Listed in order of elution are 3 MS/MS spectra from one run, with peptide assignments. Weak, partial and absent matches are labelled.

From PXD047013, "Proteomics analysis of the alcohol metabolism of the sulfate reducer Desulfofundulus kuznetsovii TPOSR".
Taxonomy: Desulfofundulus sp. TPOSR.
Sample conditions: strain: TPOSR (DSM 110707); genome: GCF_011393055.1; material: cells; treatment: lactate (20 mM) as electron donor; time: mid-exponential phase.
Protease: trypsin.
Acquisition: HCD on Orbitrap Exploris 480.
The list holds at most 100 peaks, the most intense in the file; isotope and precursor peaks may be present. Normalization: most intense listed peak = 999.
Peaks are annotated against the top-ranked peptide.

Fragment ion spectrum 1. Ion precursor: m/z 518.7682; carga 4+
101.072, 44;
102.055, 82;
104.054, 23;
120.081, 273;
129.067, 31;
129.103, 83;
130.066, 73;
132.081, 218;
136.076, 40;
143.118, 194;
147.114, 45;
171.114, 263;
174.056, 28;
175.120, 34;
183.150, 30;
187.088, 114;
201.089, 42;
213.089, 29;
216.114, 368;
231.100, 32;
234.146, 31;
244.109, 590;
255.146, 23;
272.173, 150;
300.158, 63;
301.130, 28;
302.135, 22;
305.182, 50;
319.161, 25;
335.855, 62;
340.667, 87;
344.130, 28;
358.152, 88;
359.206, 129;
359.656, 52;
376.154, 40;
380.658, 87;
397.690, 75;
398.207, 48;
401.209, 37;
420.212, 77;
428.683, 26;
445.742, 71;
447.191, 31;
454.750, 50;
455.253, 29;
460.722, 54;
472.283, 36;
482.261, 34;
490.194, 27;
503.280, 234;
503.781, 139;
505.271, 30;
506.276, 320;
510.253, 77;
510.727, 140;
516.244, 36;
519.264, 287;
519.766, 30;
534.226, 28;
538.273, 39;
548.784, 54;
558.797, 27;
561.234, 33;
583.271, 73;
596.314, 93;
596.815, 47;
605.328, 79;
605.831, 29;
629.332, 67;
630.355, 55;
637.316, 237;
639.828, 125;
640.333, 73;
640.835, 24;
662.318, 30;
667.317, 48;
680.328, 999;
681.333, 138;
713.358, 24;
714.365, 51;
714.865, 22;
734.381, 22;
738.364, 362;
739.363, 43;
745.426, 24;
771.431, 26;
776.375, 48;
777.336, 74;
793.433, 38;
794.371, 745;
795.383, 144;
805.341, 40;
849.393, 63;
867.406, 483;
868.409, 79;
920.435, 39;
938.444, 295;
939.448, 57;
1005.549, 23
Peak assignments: none
Peptide candidates: no confident match

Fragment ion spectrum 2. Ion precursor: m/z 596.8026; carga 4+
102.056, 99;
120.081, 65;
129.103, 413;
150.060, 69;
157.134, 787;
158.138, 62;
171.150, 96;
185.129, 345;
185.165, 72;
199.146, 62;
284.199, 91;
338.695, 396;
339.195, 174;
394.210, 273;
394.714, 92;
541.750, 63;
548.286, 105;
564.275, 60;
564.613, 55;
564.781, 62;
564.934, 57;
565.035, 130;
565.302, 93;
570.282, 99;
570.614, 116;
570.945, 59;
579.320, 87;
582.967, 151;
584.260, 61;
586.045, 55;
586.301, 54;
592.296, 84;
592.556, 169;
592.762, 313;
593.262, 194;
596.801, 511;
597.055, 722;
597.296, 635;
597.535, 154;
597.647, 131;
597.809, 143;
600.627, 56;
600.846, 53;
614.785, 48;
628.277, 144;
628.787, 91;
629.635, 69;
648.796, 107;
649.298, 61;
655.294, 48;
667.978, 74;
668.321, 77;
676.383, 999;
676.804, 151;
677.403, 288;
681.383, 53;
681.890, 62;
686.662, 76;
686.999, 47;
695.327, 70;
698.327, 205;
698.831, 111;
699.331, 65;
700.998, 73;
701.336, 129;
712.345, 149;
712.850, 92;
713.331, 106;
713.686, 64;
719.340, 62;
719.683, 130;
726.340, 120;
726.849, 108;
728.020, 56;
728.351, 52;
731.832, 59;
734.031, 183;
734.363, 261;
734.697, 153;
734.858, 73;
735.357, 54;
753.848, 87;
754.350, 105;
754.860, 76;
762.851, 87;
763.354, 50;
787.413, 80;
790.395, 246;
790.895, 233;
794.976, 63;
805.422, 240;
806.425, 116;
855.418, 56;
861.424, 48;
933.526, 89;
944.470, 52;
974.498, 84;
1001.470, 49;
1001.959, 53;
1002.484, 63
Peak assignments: 579.320 y4; 676.383 y5 +P; 338.695 y5 2+; 805.422 y6 +E; 933.526 y7 +K; 600.846 y10 2+ +APV; 600.627 y15 3+; 629.635 y16 3+ +S; 1001.470 y17 2+ +D; 667.978 y17 3+; 700.998 y18 3+ +V; 734.031 y19 3+ +V; 185.129 b2 +AI; 284.199 b3 +V; 790.395 b15 2+; 129.103 y1-H2O; 787.413 y6-H2O; 394.210 y6-H2O 2+; 157.134 a2; 592.296 p-H2O 4+; 592.556 p-NH3 4+; 596.801 p 4+; 171.150 internal-VV-CO; 199.146 internal-VV; 102.056 imm. E; 120.081 imm. F; 158.138 a2 isotope; 339.195 y5 2+ isotope; 394.714 y6-H2O 2+ isotope; 597.055 p 4+ isotope; 701.336 y18 3+ isotope; 734.363 y19 3+ isotope; 734.697 y19 3+ 2nd isotope; 790.895 b15 2+ isotope; 806.425 y6 isotope
Peptide candidates:
1) AIVVDSPTTFDAPVKEPERFK with a calcium ion in place of two protons (+37.947 Da); the site is not settled (fairly confident)
Protein match: Aldehyde:ferredoxin oxidoreductase (SAMN02745219_01163, A0A1M6EA57)

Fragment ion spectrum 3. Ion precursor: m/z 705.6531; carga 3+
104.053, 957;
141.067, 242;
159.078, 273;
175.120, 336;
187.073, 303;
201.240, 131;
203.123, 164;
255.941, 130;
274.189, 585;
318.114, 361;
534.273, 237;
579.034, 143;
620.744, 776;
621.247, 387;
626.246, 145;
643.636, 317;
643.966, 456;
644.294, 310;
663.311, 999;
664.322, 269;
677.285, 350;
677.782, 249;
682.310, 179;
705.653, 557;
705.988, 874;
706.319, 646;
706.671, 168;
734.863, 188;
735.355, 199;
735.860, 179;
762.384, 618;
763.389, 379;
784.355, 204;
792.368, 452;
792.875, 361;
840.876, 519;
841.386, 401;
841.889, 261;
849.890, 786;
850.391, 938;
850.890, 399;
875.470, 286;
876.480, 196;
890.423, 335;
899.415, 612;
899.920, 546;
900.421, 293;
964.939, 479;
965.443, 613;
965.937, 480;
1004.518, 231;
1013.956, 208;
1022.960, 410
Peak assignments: 175.120 y1 +R; 274.189 y2 +V; 534.273 y4 +ME; 663.311 y5 +E; 762.384 y6 +V; 875.470 y7 +L; 1004.518 y8 +E; 734.863 y12 2+; 792.368 y13 2+ +D; 849.890 y14 2+ +D; 899.415 y15 2+ +V; 964.939 y16 2+ +M; 187.073 b2 +AD; 318.114 b3 +M; 840.876 y14-H2O 2+; 890.423 y15-H2O 2+; 1013.956 y17-NH3 2+; 159.078 a2; 705.653 p 3+; 104.053 imm. M; 705.988 p 3+ isotope; 706.319 p 3+ 2nd isotope; 763.389 y6 isotope; 792.875 y13 2+ isotope; 841.386 y14-H2O 2+ isotope; 841.889 y14-H2O 2+ 2nd isotope; 850.391 y14 2+ isotope; 850.890 y14 2+ 2nd isotope; 876.480 y7 isotope; 899.920 y15 2+ isotope; 900.421 y15 2+ 2nd isotope; 965.443 y16 2+ isotope; 965.937 y16 2+ 2nd isotope
Peptide candidates:
1) ADMVDDAELLELVEMEVR, carrying a calcium ion in place of two protons (+37.947 Da) at an undetermined site (fairly confident)
Protein match: Elongation factor Tu (tuf, A0A1M6M036)